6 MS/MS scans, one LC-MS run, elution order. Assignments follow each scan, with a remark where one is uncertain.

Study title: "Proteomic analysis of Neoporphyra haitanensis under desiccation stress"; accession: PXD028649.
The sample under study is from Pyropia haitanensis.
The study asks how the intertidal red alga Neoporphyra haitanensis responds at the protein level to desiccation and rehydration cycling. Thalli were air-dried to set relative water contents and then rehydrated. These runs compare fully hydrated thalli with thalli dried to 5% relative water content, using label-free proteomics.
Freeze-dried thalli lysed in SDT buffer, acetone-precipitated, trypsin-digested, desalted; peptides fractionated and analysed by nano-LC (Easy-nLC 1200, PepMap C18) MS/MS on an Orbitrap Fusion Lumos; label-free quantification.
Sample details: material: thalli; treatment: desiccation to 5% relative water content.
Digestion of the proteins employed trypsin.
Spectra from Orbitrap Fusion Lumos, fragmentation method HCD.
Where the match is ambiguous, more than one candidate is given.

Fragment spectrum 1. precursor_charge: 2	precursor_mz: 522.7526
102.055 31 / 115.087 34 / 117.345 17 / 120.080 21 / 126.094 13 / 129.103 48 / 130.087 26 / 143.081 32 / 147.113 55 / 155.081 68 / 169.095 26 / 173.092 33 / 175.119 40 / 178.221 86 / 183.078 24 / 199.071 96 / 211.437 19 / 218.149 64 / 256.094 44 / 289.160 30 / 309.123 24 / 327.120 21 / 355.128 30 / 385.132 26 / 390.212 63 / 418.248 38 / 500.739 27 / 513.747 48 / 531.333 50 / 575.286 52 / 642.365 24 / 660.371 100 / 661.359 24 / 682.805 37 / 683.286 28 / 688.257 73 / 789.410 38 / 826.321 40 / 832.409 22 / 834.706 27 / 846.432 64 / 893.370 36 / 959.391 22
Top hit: TD(-18.01)GEELRDK
Assignment confidence: 60%
Other possibilities: T(-18.01)DGEELRDK [30%]
The site of the modification is ambiguous.
Assigned peaks for the leading candidate:
102.055 31 = immonium E / 115.087 34 = none / 117.345 17 = none / 120.080 21 = none / 126.094 13 = none / 129.103 48 = y1-18 / 130.087 26 = y1-17 / 143.081 32 = none / 147.113 55 = y1 / 155.081 68 = none / 169.095 26 = none / 173.092 33 = none / 175.119 40 = none / 178.221 86 = none / 183.078 24 = none / 199.071 96 = b2 / 211.437 19 = none / 218.149 64 = none / 256.094 44 = b3 / 289.160 30 = none / 309.123 24 = none / 327.120 21 = none / 355.128 30 = none / 385.132 26 = b4 / 390.212 63 = none / 418.248 38 = y3 / 500.739 27 = none / 513.747 48 = p-18^2+ / 531.333 50 = y4 / 575.286 52 = none / 642.365 24 = y5-18 / 660.371 100 = y5 / 661.359 24 = none / 682.805 37 = none / 683.286 28 = none / 688.257 73 = none / 789.410 38 = y6 / 826.321 40 = none / 832.409 22 = none / 834.706 27 = none / 846.432 64 = y7 / 893.370 36 = none / 959.391 22 = none

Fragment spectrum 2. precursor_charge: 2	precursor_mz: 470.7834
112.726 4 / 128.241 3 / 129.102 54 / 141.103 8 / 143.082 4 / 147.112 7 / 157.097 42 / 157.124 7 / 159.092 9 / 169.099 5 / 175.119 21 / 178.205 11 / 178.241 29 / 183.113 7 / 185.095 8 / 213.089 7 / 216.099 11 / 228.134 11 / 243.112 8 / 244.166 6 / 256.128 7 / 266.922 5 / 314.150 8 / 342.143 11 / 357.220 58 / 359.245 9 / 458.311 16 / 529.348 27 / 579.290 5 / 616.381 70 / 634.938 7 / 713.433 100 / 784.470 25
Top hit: GVAPSAVAIR
Assignment confidence: 99%
Elemental formula: C41H73N13O12
Monoisotopic mass: 939.5502 Da
Bonds covered: 7 of 9
Specificity: one end was not made by the enzyme
Assigned peaks:
112.726 4 = none / 128.241 3 = none / 129.102 54 = a2 / 141.103 8 = internal-AP-28 / 143.082 4 = none / 147.112 7 = none / 157.097 42 = b2 / 157.124 7 = none / 159.092 9 = none / 169.099 5 = internal-AP / 175.119 21 = y1 / 178.205 11 = none / 178.241 29 = none / 183.113 7 = none / 185.095 8 = internal-PS / 213.089 7 = none / 216.099 11 = none / 228.134 11 = b3 / 243.112 8 = none / 244.166 6 = none / 256.128 7 = none / 266.922 5 = none / 314.150 8 = none / 342.143 11 = none / 357.220 58 = y7^2+ / 359.245 9 = y3 / 458.311 16 = y4 / 529.348 27 = y5 / 579.290 5 = none / 616.381 70 = y6 / 634.938 7 = none / 713.433 100 = y7 / 784.470 25 = y8

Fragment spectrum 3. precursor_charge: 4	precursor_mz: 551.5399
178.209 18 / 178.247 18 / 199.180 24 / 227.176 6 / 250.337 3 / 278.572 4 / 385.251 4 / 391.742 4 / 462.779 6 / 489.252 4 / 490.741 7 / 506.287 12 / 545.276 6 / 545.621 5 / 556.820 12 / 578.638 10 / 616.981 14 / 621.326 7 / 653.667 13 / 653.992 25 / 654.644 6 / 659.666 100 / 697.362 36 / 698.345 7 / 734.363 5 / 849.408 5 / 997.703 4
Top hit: IIQDVEELETSAAVRPGTPR, carrying a sodium ion in place of a proton (+21.982 Da) at an undetermined site
Assignment confidence: 40%
Assigned peaks:
178.209 18 = none / 178.247 18 = none / 199.180 24 = a2 / 227.176 6 = b2 / 250.337 3 = none / 278.572 4 = none / 385.251 4 = none / 391.742 4 = y7^2+ / 462.779 6 = y9^2+ / 489.252 4 = none / 490.741 7 = none / 506.287 12 = y10^2+ / 545.276 6 = none / 545.621 5 = none / 556.820 12 = y11^2+ / 578.638 10 = none / 616.981 14 = y17^3+ / 621.326 7 = none / 653.667 13 = none / 653.992 25 = none / 654.644 6 = none / 659.666 100 = y18^3+ / 697.362 36 = y19^3+ / 698.345 7 = none / 734.363 5 = none / 849.408 5 = b7 / 997.703 4 = none

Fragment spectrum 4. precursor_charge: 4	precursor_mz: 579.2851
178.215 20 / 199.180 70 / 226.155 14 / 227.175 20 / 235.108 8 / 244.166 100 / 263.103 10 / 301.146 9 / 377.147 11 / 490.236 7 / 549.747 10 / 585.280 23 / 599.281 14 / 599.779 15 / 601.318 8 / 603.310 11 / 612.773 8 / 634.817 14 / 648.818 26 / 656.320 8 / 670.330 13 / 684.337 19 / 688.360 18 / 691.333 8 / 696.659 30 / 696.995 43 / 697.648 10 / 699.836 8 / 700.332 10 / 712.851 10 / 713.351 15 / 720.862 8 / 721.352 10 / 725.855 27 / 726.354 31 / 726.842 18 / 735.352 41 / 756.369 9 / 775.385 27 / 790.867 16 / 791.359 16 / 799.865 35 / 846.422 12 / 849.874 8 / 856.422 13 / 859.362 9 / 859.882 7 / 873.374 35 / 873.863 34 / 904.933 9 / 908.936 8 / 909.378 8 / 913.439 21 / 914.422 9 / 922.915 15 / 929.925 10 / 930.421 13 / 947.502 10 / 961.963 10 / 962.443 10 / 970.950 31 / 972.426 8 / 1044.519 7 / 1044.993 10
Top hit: no peptide assigned

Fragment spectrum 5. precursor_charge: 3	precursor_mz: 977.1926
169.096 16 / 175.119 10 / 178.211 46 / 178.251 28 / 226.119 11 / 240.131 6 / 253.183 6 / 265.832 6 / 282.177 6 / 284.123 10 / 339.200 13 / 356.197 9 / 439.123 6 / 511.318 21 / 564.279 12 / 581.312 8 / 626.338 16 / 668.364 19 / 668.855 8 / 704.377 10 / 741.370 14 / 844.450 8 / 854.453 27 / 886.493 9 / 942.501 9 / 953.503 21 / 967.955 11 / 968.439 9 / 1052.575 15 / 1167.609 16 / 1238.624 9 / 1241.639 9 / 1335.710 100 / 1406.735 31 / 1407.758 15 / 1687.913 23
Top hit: LAGNPQLTFVEAPALAPADVVIDDAHKR with an M+1 precursor
Assignment confidence: 99%
Elemental formula: C131H210N36O40
Monoisotopic mass: 2927.5505 Da
Bonds covered: 14 of 27
Assigned peaks:
169.096 16 = internal-AP / 175.119 10 = y1 / 178.211 46 = none / 178.251 28 = none / 226.119 11 = internal-PQ / 240.131 6 = none / 253.183 6 = none / 265.832 6 = none / 282.177 6 = none / 284.123 10 = internal-PAD / 339.200 13 = internal-PQL / 356.197 9 = b4 / 439.123 6 = none / 511.318 21 = y4 / 564.279 12 = b6-17 / 581.312 8 = b6 / 626.338 16 = y5 / 668.364 19 = y12^2+ / 668.855 8 = none / 704.377 10 = none / 741.370 14 = y6 / 844.450 8 = y16^2+ / 854.453 27 = y7 / 886.493 9 = none / 942.501 9 = b9 / 953.503 21 = y8 / 967.955 11 = none / 968.439 9 = none / 1052.575 15 = y9 / 1167.609 16 = y10 / 1238.624 9 = none / 1241.639 9 = b12 / 1335.710 100 = y12 / 1406.735 31 = y13 / 1407.758 15 = none / 1687.913 23 = y16

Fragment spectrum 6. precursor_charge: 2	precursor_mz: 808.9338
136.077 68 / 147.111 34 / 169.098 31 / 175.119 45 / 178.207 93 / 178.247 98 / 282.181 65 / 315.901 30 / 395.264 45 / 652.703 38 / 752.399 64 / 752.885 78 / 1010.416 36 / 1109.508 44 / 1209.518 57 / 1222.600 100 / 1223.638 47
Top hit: IPAILVLEDGTYYK with a sodium ion in place of a proton (+21.982 Da) (unlocalised)
Assignment confidence: 40%
Assigned peaks:
136.077 68 = immonium Y / 147.111 34 = y1 / 169.098 31 = internal-PA / 175.119 45 = none / 178.207 93 = none / 178.247 98 = none / 282.181 65 = b3 / 315.901 30 = none / 395.264 45 = b4 / 652.703 38 = none / 752.399 64 = y13^2+ / 752.885 78 = none / 1010.416 36 = none / 1109.508 44 = y9 / 1209.518 57 = none / 1222.600 100 = y10 / 1223.638 47 = none